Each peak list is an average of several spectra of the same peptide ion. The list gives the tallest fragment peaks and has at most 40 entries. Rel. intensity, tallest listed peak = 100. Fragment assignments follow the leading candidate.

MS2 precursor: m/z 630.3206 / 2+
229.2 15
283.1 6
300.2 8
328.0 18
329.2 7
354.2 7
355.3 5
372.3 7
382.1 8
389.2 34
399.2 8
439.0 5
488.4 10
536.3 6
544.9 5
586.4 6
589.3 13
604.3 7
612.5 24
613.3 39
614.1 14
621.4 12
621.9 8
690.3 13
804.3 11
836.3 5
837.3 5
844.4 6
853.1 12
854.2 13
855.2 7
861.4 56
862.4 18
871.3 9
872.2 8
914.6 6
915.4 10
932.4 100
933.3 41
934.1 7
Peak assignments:
y3	389.2
y4	488.4
y5	589.3
y6	690.3
y7	804.3
y8	861.4
y9	932.4
y11++	544.9
b3	229.2
b4	328.0
b5	399.2
b10	871.3
y8-NH3	844.4
y9-NH3	915.4
b5-NH3	382.1
a4	300.2
parent-H2O++	621.4
y8 isotope	862.4
y9 isotope	933.3
Proposed sequence: NGGVAGNTTVNQK, 0.99
Modifications: none
Cleavages seen: 9 of 12
Source protein: Antigen 43 (flu, P39180)
Location: 280-292
Protein's organism: Escherichia coli
Residues whose order the peaks leave open: N1-G2, N11-K13

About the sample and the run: Organism of origin: Escherichia coli. Fragmentation technique: CID. Fragments were measured at unit resolution, so match them within 0.5 m/z.